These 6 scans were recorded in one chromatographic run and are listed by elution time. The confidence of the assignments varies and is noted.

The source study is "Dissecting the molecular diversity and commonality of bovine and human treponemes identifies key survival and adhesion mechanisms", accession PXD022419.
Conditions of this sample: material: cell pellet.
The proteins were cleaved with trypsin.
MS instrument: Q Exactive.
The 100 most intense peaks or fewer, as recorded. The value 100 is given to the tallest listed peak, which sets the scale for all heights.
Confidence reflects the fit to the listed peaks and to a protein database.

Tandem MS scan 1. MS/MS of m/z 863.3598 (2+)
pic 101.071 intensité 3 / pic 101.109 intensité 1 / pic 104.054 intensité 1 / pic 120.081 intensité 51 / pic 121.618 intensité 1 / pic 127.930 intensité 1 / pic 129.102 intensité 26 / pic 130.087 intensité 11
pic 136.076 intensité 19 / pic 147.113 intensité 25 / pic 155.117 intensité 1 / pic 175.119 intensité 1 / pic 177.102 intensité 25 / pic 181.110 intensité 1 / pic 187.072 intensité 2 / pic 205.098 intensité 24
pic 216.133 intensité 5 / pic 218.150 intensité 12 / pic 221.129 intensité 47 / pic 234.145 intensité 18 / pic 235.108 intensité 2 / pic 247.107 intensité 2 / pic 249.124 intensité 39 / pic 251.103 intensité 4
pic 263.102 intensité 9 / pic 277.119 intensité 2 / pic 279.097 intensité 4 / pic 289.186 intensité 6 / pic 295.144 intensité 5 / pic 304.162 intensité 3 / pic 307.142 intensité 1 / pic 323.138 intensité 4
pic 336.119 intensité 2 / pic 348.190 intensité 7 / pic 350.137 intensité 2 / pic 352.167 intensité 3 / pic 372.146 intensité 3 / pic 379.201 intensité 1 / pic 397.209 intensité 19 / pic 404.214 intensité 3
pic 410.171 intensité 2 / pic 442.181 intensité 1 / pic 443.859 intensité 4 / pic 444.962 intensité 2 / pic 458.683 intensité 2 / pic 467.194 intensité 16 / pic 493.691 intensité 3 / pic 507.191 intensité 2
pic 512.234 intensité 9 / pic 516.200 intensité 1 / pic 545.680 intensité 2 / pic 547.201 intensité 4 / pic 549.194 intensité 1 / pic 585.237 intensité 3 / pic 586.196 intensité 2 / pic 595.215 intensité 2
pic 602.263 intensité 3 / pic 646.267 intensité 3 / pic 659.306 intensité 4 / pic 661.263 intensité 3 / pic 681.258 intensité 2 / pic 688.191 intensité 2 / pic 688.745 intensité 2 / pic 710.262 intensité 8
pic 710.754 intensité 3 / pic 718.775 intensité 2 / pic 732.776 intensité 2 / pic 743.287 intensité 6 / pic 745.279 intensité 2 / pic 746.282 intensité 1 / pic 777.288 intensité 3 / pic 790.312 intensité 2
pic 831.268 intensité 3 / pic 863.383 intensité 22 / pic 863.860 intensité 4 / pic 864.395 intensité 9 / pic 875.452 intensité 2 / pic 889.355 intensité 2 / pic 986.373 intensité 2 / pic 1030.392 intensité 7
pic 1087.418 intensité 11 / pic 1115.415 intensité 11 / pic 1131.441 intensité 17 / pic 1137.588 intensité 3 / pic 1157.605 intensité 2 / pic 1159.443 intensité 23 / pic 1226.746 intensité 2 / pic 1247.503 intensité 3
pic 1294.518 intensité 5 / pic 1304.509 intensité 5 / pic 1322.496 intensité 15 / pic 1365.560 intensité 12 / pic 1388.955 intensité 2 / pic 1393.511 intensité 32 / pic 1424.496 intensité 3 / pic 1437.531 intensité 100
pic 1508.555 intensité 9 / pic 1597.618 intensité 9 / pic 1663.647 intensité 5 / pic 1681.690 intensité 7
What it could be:
  TFVMGVNENEYDAAK plus a calcium ion in place of two protons (+37.947 Da), site not determined (90%)
Peak assignments: 147.11 [y1+], 218.15 [y2+], 289.19 [y3+], 404.21 [y4+], 1247.50 [y11+], 249.12 [b2+], 348.19 [b3+], 1030.39 [b9+], 1159.44 [b10+], 1322.50 [b11+], 1437.53 [b12+], 1508.56 [b13+], 129.10 [y1-H2O+], 130.09 [y1-NH3+], 681.26 [y12-NH3++], 1304.51 [b11-H2O+], 221.13 [a2+], 1131.44 [a10+], 187.07 [DA internal], 251.10 [YD-CO internal], 279.10 [YD internal], 350.14 [YDA internal], 101.11 [immonium K], 104.05 [immonium M], 120.08 [immonium F], 136.08 [immonium Y]

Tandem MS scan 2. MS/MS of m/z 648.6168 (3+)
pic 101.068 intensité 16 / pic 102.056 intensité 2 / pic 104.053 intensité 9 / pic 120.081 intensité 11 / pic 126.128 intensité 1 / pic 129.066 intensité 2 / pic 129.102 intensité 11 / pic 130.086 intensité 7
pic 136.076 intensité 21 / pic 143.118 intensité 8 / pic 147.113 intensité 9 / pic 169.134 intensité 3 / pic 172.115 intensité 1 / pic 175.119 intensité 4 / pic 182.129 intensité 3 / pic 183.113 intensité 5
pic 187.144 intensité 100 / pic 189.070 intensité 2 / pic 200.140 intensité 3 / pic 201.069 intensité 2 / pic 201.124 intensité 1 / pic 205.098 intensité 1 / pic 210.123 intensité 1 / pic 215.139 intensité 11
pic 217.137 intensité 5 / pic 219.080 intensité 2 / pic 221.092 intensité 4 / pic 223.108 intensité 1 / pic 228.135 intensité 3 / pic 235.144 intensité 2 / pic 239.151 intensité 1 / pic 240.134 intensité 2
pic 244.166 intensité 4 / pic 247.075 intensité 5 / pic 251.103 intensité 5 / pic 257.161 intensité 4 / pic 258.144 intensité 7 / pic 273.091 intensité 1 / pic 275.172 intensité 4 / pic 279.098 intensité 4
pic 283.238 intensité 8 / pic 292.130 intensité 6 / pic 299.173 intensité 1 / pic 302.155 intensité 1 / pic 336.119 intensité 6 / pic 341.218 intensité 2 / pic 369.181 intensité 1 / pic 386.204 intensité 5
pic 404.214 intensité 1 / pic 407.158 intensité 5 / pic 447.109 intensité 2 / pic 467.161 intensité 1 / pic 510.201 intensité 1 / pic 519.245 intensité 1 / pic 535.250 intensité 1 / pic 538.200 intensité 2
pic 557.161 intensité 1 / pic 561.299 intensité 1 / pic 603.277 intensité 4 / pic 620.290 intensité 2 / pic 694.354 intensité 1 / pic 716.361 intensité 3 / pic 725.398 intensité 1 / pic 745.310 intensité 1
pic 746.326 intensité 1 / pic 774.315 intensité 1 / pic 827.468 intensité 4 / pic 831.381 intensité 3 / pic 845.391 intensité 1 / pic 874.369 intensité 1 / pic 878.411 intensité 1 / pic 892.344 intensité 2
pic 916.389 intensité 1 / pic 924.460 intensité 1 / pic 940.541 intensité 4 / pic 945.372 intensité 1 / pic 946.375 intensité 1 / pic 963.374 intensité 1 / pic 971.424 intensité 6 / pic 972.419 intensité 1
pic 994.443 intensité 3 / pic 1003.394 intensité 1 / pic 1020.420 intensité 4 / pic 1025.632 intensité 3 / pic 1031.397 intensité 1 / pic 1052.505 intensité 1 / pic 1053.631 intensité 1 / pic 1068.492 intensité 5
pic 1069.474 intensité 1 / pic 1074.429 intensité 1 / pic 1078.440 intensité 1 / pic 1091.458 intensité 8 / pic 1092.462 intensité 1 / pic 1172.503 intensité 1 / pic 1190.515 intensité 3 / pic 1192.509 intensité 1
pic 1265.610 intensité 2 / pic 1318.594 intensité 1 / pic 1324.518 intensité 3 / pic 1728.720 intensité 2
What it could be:
  TIMDYGAVAGASYTDEQK plus an aluminium ion in place of three protons (+23.958 Da), site not determined (40%)
Peak assignments: 147.11 [y1+], 275.17 [y2+], 404.21 [y3+], 519.25 [y4+], 620.29 [y5+], 1069.47 [y10+], 535.25 [y10++], 215.14 [b2+], 129.10 [y1-H2O+], 130.09 [y1-NH3+], 257.16 [y2-H2O+], 258.14 [y2-NH3+], 386.20 [y3-H2O+], 187.14 [a2+], 972.42 [p++], 129.07 [GA internal], 221.09 [YG internal], 223.11 [SY-CO internal], 228.14 [GAV internal], 251.10 [SY internal], 292.13 [YGA internal], 299.17 [GAVA internal], 102.06 [immonium E], 104.05 [immonium M], 136.08 [immonium Y]

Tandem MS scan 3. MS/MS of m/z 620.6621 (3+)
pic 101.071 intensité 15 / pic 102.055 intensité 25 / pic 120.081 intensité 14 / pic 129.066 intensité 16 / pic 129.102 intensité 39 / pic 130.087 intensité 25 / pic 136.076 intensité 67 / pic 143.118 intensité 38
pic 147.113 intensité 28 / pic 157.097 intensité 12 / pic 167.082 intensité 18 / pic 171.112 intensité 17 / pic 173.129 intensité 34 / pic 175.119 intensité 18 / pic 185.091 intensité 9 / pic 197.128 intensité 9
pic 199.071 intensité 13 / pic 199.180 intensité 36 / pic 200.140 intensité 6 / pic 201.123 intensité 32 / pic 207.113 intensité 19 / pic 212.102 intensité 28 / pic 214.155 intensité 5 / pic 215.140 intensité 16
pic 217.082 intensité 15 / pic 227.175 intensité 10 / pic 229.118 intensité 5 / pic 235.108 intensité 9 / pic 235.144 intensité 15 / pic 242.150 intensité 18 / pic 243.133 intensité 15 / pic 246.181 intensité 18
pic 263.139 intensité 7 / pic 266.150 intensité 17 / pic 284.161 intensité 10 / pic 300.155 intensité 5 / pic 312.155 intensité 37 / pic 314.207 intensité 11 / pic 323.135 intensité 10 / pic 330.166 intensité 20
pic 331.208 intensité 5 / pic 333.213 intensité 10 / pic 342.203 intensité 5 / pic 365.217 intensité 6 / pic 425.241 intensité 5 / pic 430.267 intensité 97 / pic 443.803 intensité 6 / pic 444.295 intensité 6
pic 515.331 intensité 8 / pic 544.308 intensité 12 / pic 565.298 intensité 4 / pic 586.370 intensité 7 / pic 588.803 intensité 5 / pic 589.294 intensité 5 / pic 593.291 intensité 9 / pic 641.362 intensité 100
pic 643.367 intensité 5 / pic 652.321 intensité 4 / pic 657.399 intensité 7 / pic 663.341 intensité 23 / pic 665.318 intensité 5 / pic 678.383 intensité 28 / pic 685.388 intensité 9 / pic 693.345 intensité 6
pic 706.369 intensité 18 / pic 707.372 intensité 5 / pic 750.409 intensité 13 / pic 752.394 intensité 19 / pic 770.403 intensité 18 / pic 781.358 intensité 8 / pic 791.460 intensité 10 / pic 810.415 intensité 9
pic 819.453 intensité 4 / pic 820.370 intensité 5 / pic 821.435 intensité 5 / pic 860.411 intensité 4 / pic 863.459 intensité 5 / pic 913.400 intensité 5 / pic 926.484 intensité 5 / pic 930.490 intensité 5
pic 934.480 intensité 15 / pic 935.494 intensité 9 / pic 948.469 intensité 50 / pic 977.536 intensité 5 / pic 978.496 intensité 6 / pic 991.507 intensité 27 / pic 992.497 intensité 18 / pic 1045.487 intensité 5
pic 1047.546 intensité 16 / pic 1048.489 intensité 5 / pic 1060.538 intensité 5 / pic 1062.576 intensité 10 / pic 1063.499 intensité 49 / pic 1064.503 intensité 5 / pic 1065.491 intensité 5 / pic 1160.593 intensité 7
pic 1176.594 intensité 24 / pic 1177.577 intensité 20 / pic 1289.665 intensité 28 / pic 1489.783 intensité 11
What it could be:
  AGIESIIIDGVEPNPSVK and a sodium ion in place of a proton (+21.982 Da), position not fixed by the fragments (90%)
Peak assignments: 147.11 [y1+], 246.18 [y2+], 333.21 [y3+], 430.27 [y4+], 544.31 [y5+], 641.36 [y6+], 770.40 [y7+], 926.48 [y9+], 1063.50 [y10+], 1176.59 [y11+], 588.80 [y11++], 1289.67 [y12+], 1489.78 [y14+], 129.07 [b2+], 242.15 [b3+], 934.48 [b9+], 991.51 [b10+], 129.10 [y1-H2O+], 130.09 [y1-NH3+], 752.39 [y7-H2O+], 1045.49 [y10-H2O+], 101.07 [a2+], 214.16 [a3+], 930.49 [p++], 266.15 [PSV-H2O internal], 284.16 [PSV internal], 300.16 [GIE internal], 312.16 [IES-H2O internal], 314.21 [SII internal], 330.17 [IES internal], 102.06 [immonium E], 1064.50 [y10+ M+1]

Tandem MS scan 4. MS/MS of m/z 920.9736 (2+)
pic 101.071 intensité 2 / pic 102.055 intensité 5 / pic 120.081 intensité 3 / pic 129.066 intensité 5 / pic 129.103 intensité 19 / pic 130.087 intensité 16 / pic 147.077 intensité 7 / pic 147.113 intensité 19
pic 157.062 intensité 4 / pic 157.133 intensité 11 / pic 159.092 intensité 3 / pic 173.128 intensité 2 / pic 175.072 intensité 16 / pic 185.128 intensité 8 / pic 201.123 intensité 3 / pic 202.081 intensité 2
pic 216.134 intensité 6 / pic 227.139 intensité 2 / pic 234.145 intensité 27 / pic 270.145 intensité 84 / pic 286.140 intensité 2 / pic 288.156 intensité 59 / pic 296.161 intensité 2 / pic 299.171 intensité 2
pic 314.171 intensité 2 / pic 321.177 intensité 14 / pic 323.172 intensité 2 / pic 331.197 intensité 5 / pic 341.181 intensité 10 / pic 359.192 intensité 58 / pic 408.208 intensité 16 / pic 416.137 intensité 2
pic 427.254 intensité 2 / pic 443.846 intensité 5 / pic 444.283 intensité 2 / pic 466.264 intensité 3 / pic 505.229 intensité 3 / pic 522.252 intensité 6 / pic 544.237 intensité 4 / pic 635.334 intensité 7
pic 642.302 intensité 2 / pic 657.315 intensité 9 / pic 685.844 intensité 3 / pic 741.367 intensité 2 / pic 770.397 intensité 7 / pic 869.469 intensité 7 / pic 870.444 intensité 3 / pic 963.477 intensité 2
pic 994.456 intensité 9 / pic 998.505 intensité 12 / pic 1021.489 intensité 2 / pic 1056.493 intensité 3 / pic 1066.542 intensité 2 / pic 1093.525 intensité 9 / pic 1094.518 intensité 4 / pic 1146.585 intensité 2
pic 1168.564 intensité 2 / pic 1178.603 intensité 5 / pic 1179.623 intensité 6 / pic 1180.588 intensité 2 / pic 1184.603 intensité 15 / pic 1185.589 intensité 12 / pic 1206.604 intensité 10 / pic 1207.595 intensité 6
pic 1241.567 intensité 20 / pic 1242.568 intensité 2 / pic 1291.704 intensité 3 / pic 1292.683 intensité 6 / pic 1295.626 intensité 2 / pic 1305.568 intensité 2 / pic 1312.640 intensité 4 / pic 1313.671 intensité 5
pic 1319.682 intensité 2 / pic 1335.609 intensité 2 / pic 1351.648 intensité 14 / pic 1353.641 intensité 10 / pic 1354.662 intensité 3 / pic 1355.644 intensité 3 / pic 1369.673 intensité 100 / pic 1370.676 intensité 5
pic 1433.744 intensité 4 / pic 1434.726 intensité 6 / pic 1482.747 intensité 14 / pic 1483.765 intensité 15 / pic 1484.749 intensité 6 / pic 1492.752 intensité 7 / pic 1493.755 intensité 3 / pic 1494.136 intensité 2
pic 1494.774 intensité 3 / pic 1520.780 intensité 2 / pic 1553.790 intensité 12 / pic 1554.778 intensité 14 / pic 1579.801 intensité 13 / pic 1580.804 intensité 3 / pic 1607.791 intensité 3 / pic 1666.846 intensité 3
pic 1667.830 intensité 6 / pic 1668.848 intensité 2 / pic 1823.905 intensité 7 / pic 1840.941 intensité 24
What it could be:
  SSLAIGQWEVILNSSSK + a sodium ion in place of a proton (+21.982 Da) (site open) (90%)
Peak assignments: 147.11 [y1+], 234.15 [y2+], 321.18 [y3+], 408.21 [y4+], 522.25 [y5+], 635.33 [y6+], 998.51 [y9+], 1184.60 [y10+], 1312.64 [y11+], 1369.67 [y12+], 1482.75 [y13+], 1553.79 [y14+], 1666.85 [y15+], 175.07 [b2+], 288.16 [b3+], 359.19 [b4+], 994.46 [b9+], 1093.53 [b10+], 1206.60 [b11+], 1319.68 [b12+], 1433.74 [b13+], 1520.78 [b14+], 1607.79 [b15+], 129.10 [y1-H2O+], 130.09 [y1-NH3+], 216.13 [y2-H2O+], 505.23 [y5-NH3+], 1295.63 [y11-NH3+], 1351.65 [y12-H2O+], 157.06 [b2-H2O+], 270.15 [b3-H2O+], 341.18 [b4-H2O+], 147.08 [a2+], 331.20 [a4+], 1291.70 [a12+], 1579.80 [a15+], 1840.94 [p+], 157.13 [LA-CO internal], 173.13 [SL-CO internal], 185.13 [LA internal], 201.12 [SL internal], 202.08 [NS internal], 299.17 [IGQ internal], 101.07 [immonium Q], 159.09 [immonium W], 1370.68 [y12+ M+1], 1580.80 [a15+ M+1]

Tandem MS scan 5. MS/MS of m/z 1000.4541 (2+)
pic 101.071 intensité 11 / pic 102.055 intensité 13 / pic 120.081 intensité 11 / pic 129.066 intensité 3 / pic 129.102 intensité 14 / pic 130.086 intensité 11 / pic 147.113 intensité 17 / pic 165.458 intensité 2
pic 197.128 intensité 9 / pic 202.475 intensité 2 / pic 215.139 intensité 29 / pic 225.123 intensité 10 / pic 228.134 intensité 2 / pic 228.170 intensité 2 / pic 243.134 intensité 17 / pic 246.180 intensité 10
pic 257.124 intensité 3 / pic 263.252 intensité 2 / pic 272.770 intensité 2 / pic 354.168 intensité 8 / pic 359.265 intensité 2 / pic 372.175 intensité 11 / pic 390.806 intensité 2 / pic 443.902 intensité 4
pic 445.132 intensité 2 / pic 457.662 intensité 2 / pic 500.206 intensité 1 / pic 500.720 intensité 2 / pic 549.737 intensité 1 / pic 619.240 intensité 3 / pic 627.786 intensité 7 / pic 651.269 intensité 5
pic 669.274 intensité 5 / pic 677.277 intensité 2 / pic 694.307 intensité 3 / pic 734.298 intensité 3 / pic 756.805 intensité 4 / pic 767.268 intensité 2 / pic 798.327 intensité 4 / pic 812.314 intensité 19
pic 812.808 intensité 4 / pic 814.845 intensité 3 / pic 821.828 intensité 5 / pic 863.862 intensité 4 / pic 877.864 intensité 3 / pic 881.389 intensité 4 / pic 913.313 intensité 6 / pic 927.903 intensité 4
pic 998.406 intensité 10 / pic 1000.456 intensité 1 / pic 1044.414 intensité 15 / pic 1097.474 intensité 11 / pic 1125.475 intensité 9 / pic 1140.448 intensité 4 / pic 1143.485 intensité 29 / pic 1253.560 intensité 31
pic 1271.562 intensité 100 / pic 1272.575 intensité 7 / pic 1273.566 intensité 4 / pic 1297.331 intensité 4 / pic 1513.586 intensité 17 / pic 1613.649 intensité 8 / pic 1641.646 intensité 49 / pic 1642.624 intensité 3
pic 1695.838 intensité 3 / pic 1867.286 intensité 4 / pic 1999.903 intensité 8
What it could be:
  EIELEDPFENMGAQLVK with a calcium ion in place of two protons (+37.947 Da); the site is not settled (90%)
Peak assignments: 147.11 [y1+], 246.18 [y2+], 359.27 [y3+], 1271.56 [y11+], 243.13 [b2+], 372.18 [b3+], 1140.45 [b9+], 1513.59 [b13+], 1641.65 [b14+], 129.10 [y1-H2O+], 130.09 [y1-NH3+], 228.17 [y2-H2O+], 1253.56 [y11-H2O+], 627.79 [y11-NH3++], 225.12 [b2-H2O+], 354.17 [b3-H2O+], 102.06 [a1+], 215.14 [a2+], 1613.65 [a14+], 1000.46 [p++], 1999.90 [p+], 129.07 [GA internal], 257.12 [GAQ internal], 101.07 [immonium Q], 120.08 [immonium F], 1272.58 [y11+ M+1]

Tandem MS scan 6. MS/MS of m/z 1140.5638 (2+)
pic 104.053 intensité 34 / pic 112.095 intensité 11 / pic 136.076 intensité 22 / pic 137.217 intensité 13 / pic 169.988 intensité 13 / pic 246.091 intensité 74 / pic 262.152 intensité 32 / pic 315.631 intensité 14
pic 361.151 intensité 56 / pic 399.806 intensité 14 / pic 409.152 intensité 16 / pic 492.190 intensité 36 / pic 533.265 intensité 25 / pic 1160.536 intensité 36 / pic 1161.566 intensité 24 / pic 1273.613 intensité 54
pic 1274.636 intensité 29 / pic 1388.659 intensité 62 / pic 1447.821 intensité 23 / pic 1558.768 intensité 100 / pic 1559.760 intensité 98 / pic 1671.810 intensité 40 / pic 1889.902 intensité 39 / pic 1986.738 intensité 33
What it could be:
  MNYTVIGLDIAAEN[Deamidated]LQAAESR (70%)
  MNYTVIGLDIAAENLQ[Deamidated]AAESR (15%)
Too few site-determining ions to place the modification firmly.
Peak assignments (best match): 262.15 [y2+], 533.27 [y5+], 1160.54 [y11+], 1273.61 [y12+], 1388.66 [y13+], 1558.77 [y15+], 246.09 [b2+], 409.15 [b3+], 1889.90 [b18+], 492.19 [b4-H2O+], 104.05 [immonium M], 136.08 [immonium Y], 1559.76 [y15+ M+1]